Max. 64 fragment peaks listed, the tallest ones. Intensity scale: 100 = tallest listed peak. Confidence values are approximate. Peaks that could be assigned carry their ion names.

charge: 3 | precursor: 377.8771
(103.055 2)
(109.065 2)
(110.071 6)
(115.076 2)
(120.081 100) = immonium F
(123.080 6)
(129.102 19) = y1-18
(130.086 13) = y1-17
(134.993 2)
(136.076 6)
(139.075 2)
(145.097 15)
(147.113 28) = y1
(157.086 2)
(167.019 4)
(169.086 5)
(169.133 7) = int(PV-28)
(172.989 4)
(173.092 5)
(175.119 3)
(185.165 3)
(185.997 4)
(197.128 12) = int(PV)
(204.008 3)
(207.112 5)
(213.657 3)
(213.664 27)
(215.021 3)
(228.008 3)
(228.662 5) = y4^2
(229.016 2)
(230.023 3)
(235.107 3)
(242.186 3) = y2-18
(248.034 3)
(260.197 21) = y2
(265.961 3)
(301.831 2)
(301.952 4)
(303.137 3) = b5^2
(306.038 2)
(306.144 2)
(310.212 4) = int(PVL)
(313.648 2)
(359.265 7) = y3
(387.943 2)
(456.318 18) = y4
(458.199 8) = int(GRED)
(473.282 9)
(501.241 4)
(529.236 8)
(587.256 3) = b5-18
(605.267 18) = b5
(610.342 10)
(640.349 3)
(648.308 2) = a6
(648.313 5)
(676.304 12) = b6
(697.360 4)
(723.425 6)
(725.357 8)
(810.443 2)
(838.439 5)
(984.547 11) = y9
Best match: FGREDAPVLK
Conf.: 0.99
Calculated mass: 1130.6084 Da | Explained intensity: 59% | From protein: Tryptophan--tRNA ligase (trpS, P73655) | Position in protein: 168-177 | Protein's organism: Synechocystis sp. | Measured neutral mass: 1130.609 Da

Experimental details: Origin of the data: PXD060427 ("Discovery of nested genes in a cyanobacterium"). Origin (species): Synechocystis sp. PCC 6803. The study combined ribosome profiling and deep proteomics to identify nested genes in the cyanobacterium Synechocystis sp. PCC 6803. FLAG-tagged proteins, including nested-gene products and their host-gene products, with sfGFP-FLAG as control, were expressed from a rhamnose-inducible plasmid and subjected to anti-FLAG co-immunoprecipitation in triplicate. Sample conditions: strain: PCC 6803 wild type; material: cells; genotype: wild type carrying rhamnose-inducible FLAG-tagged protein plasmid; medium: CD medium, high-density cultivation; time: 24 h after rhamnose induction; extract: anti-FLAG co-immunoprecipitation eluate. Protease for the digest: trypsin. What were the spectra measured on? Q Exactive HF. Note that fragments of known charge are reported as if singly charged.